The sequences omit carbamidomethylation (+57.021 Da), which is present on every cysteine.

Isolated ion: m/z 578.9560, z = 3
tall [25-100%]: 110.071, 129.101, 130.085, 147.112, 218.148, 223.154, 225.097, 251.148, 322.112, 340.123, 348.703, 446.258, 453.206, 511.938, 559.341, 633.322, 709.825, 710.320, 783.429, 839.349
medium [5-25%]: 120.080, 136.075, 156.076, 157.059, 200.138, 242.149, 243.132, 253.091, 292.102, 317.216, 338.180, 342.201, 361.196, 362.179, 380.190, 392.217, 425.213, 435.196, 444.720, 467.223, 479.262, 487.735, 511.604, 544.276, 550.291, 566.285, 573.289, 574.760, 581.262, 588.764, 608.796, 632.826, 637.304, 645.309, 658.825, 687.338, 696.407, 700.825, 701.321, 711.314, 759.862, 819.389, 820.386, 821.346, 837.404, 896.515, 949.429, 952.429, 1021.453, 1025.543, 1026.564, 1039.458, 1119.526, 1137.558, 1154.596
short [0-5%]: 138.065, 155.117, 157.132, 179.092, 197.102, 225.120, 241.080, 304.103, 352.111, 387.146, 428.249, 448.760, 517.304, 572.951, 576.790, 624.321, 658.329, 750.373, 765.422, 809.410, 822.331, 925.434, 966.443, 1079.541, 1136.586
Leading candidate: SDHIQEELSHLEVAK (99%)
PTMs: none
Chemical formula: C74H119N21O27
Theoretical neutral mass: 1733.8584 Da
Mass error: -7.1 ppm
Observed mass: 1733.846 Da
Residues the ladder does not order: S1-D2
Interpreted peaks: 110.071 -> immonium H | 129.101 -> y1-H2O | 130.085 -> y1-NH3 | 147.112 -> y1 | 197.102 -> SH-CO internal | 200.138 -> y2-H2O | 218.148 -> y2 | 223.154 -> HI-CO internal | 225.097 -> SH internal | 225.120 -> EL-H2O internal | 242.149 -> IQ internal | 243.132 -> EL internal | 251.148 -> HI internal | 253.091 -> DH internal | 317.216 -> y3 | 322.112 -> b3-H2O | 338.180 -> LSH internal | 340.123 -> b3 | 342.201 -> LEV internal | 348.703 -> y6++ | 362.179 -> HLE-H2O internal | 380.190 -> HLE internal | 387.146 -> QEE internal | 392.217 -> y7++ | 425.213 -> a4 | 428.249 -> y4-H2O | 435.196 -> b4-H2O | 446.258 -> y4 | 448.760 -> y8++ | 453.206 -> b4 | 467.223 -> ELSH internal | 511.604 -> y13+++ | 511.938 -> y13+++ 13C | 559.341 -> y5 | 572.951 -> p-H2O+++ | 573.289 -> p-H2O+++ 13C | 581.262 -> b5 | 588.764 -> b10++ | 632.826 -> y11-H2O++ | 633.322 -> y11-NH3++ | 645.309 -> b11++ | 700.825 -> b12-H2O++ | 701.321 -> b12-H2O++ 13C | 709.825 -> b12++ | 765.422 -> y7-H2O | 783.429 -> y7 | 839.349 -> b7 | 896.515 -> y8 | 952.429 -> b8 | 1021.453 -> b9-H2O | 1039.458 -> b9 | 1136.586 -> y10-H2O | 1154.596 -> y10

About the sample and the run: The sample derives from Homo sapiens. How were the ions fragmented? By HCD.